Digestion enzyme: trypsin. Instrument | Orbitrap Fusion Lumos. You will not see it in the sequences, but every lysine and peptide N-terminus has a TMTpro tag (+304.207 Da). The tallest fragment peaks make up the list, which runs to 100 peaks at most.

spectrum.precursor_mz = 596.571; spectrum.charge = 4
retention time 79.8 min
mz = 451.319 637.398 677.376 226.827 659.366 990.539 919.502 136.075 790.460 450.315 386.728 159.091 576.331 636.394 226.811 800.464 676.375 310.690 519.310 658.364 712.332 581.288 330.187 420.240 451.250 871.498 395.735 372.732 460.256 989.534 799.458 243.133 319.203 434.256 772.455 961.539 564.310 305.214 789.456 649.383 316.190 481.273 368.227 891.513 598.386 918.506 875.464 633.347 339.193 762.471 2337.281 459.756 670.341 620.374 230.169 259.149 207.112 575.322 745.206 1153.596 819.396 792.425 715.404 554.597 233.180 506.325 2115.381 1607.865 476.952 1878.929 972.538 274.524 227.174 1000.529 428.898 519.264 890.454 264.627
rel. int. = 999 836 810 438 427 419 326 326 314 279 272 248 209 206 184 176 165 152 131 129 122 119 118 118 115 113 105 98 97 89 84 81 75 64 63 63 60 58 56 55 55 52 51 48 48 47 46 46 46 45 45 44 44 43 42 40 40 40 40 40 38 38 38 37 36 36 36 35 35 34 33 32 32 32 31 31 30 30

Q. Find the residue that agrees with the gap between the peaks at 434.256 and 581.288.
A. The observed gap, 147.032, agrees with the residue mass of methionine (M) with oxidation, 147.035.

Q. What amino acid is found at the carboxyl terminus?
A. K, lysine.

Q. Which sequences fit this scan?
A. EM(ox)MLELINQPEHFK, probability 95%

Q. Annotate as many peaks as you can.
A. 305.214 [whole tag], 368.227 [y3++], 434.256 [b1], 451.319 [y1], 481.273 [y5++], 581.288 [b2], 598.386 [y2], 712.332 [b3], 715.404 [y9++], 890.454 [b5-CH4SO], 961.539 [y5]
Looks chimeric with: DVGTLEAYWK [z=3] - 519.310 [b2], 576.331 [b3], 637.398 [y2], 677.376 [b4], 790.460 [b5], 800.464 [y3], 871.498 [y4], 919.502 [b6], 990.539 [b7], 1153.596 [b8]